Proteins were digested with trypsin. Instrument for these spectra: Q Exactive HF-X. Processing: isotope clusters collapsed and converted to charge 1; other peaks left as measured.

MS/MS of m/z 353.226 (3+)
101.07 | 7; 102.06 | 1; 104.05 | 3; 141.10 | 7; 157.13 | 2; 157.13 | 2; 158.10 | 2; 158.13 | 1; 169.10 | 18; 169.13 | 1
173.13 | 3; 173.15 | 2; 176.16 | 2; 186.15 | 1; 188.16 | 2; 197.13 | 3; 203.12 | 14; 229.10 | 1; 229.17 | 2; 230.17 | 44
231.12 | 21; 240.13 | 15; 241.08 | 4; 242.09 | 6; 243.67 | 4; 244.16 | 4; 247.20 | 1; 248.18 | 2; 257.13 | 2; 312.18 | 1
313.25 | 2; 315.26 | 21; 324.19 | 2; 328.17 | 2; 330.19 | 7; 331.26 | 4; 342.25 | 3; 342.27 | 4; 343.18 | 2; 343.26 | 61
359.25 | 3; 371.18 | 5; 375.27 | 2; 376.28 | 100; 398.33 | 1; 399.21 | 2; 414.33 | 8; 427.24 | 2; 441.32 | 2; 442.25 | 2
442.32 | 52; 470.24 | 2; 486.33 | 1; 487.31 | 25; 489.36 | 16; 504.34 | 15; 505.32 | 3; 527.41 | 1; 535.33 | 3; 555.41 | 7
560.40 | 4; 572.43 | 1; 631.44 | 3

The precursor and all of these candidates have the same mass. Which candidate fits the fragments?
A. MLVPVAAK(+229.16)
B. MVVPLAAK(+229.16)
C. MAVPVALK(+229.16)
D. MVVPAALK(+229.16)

D
Count the b and y ions that match: 1 for A, 5 for B, 4 for C and 7 for D.

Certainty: 99%
Peak annotations:
104.05 M immonium
203.12 a(2)
230.17 whole tag
231.12 b(2)
240.13 PAA internal
312.18 b(3)-H2O
330.19 b(3)
359.25 y(1)-NH3
376.28 y(1)
427.24 b(4)
489.36 y(2)
560.40 y(3)
631.44 y(4)